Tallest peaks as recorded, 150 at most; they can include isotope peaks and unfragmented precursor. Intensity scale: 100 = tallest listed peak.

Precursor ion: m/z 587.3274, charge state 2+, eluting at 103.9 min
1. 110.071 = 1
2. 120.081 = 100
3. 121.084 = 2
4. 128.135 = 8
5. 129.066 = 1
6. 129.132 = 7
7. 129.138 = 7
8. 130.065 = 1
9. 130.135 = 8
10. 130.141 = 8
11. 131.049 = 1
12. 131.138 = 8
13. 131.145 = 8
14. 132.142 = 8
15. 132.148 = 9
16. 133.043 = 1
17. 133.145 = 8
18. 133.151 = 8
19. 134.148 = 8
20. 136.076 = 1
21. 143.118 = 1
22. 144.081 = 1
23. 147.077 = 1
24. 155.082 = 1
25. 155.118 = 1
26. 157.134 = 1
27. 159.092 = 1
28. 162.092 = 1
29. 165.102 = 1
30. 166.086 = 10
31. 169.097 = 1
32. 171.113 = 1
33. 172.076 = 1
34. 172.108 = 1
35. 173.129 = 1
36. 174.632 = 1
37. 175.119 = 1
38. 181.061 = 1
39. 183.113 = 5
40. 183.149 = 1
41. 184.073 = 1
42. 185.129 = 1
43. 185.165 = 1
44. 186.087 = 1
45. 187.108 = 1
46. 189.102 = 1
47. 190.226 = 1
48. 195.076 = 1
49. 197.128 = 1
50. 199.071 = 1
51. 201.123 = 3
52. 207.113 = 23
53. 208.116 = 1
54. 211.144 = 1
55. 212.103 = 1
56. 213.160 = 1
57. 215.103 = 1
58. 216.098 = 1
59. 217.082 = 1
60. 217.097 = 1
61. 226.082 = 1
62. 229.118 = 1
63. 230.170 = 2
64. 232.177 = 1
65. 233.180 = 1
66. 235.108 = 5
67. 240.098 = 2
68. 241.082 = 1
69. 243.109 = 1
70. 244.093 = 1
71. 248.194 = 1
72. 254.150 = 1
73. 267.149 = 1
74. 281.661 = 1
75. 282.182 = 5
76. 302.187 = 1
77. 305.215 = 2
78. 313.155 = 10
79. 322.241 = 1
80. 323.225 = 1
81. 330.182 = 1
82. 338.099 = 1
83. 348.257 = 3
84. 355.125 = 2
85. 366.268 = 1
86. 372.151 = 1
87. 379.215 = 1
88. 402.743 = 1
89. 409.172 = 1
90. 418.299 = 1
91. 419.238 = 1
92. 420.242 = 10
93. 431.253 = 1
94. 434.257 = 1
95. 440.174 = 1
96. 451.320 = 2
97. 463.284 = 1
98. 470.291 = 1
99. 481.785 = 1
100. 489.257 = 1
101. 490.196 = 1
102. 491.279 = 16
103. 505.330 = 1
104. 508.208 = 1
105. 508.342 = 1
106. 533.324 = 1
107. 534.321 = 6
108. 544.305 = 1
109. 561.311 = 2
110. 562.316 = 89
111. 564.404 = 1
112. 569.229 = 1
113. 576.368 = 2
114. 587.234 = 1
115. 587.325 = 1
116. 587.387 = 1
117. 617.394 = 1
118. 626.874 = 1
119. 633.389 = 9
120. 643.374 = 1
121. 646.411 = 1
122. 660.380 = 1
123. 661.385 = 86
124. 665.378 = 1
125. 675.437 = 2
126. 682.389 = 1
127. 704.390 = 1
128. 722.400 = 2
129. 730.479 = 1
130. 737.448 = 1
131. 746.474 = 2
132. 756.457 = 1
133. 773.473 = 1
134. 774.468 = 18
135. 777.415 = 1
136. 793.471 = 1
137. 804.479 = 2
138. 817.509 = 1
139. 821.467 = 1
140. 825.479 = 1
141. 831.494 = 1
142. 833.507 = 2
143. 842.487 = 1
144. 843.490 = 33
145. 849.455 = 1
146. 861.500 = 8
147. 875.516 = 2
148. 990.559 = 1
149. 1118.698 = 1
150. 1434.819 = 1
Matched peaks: {"166.086": "y1", "313.155": "y2", "420.242": "b1", "491.279": "b2", "562.316": "b3", "661.385": "b4", "774.468": "b5", "861.500": "b6", "544.305": "b3-H2O", "643.374": "b4-H2O", "756.457": "b5-H2O", "843.490": "b6-H2O", "990.559": "b7-H2O", "463.284": "a2", "534.321": "a3", "633.389": "a4", "746.474": "a5", "833.507": "a6", "587.325": "precursor²⁺", "143.118": "int AV-CO", "171.113": "int AV", "173.129": "int LS-CO", "183.113": "int LS-H2O", "185.165": "int VL-CO", "201.123": "int LS", "207.113": "int SF-CO", "213.160": "int VL", "217.097": "int SF-H2O", "235.108": "int SF", "120.081": "imm(F)", "305.215": "whole tag", "128.135": "reporter ion", "129.132": "reporter ion", "129.138": "reporter ion", "130.135": "reporter ion", "130.141": "reporter ion", "131.138": "reporter ion", "131.145": "reporter ion", "132.142": "reporter ion", "132.148": "reporter ion", "133.145": "reporter ion", "133.151": "reporter ion", "134.148": "reporter ion", "121.084": "imm(F) M+1", "208.116": "int SF-CO M+1"}
Proposed peptide: [TMTpro]-DAAVLSFF [99%]
Mods: a TMTpro tag on the N-terminus
Monoisotopic mass: 1172.6402 Da
Error: +0.0 ppm
Bond coverage: 7 of 7
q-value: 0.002
Protein: Leucine-rich PPR motif-containing protein, mitochondrial (Lrpprc, Q5SGE0)
Protein positions: 782-789
Species: Rattus norvegicus
Measured neutral mass: 1172.640 Da
Termini: one end was not made by the enzyme
Order not shown by the fragments: none

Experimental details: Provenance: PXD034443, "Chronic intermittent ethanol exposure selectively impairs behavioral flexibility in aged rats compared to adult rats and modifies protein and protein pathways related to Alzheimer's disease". The specimen is from Rattus norvegicus. Conditions of this sample: material: hippocampus; time: aged (70 weeks old at start); tmt mix: ethanol gavage and water gavage rats; fraction: 6. Proteolysis: trypsin. Instrument of acquisition: Q Exactive HF.